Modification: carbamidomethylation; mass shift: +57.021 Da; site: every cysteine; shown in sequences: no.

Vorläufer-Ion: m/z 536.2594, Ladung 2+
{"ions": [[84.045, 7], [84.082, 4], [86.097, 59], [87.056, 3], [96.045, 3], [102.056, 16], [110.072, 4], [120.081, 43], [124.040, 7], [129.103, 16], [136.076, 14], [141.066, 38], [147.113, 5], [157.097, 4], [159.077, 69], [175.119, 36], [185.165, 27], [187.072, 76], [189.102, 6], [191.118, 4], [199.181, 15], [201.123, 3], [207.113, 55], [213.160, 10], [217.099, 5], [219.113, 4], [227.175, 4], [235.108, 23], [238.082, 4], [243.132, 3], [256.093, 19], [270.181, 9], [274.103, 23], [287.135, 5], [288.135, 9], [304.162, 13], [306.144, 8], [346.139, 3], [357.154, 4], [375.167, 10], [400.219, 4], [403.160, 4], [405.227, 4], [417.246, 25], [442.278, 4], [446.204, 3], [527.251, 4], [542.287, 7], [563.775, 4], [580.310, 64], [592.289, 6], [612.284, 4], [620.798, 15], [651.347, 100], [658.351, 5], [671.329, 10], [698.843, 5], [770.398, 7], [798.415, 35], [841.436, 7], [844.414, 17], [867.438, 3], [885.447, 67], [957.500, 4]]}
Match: GESFAYIER [0.99]
PTMs: none
Elemental formula: C48H70N12O16
Calculated monoisotopic mass: 1070.5033 Da
Precursor error: +0.9 ppm
Share of listed intensity explained: 74%
Bond coverage: 7 of 8
Protein: tRNA-modifying protein YgfZ (plu3556, Q7N1C0)
Protein positions: 80-88
Taxon: Photorhabdus laumondii
Observed mass: 1070.504 Da
Residues whose order the peaks leave open: G1-E2
Fragment matches:
m/z 84.045: immonium E-H2O
m/z 86.097: immonium L/I
m/z 102.056: immonium E
m/z 120.081: immonium F
m/z 136.076: immonium Y
m/z 159.077: a2
m/z 175.119: y1
m/z 187.072: b2
m/z 191.118: FA-CO internal
m/z 207.113: SF-CO internal
m/z 217.099: SF-H2O internal
m/z 219.113: FA internal
m/z 235.108: SF internal
m/z 243.132: IE internal
m/z 256.093: b3-H2O
m/z 274.103: b3
m/z 287.135: y2-NH3
m/z 288.135: SFA-H2O internal
m/z 304.162: y2
m/z 306.144: SFA internal
m/z 400.219: y3-NH3
m/z 403.160: b4-H2O
m/z 417.246: y3
m/z 527.251: precursor-H2O++
m/z 580.310: y4
m/z 651.347: y5
m/z 798.415: y6
m/z 867.438: y7-H2O
m/z 885.447: y7
Looks chimeric with: VIGVGGGGGNAVEHMVR (3+), giving b2 213.160, b3 270.181, y3 405.227, y4 542.287, y5 671.329, y6 770.398, y7 841.436

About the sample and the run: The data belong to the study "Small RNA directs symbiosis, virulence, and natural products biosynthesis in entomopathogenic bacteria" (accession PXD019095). The biological material was derived from Photorhabdus laumondii. Peptides were generated by digestion with trypsin. Spectra from Q Exactive.